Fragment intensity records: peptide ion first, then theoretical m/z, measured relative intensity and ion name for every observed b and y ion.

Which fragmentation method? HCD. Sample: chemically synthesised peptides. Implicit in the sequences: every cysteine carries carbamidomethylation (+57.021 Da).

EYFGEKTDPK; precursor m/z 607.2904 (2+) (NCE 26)
147.113 3 y(1)
244.166 100 y(2)
293.113 4 b(2)
461.237 3 y(8)++
542.769 1 y(9)++
588.335 1 y(5)
626.246 1 b(5)
774.399 5 y(7)
921.468 7 y(8)
970.415 68 b(8)

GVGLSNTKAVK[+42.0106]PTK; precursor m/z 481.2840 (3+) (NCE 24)
147.113 1 y(1)
157.097 8 b(2)
214.119 2 b(3)
345.213 2 y(3)
514.809 1 y(9)++
515.319 1 y(4)
558.325 11 y(10)++
614.867 4 y(11)++
643.377 100 y(12)++
685.424 2 y(6)

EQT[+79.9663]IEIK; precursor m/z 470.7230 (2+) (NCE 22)
147.113 44 y(1)
258.108 7 b(2)
260.197 51 y(2)
389.239 100 y(3)
406.202 4 y(6)++
439.122 3 b(3)
502.324 16 y(4)
681.249 5 b(5)
683.338 17 y(5)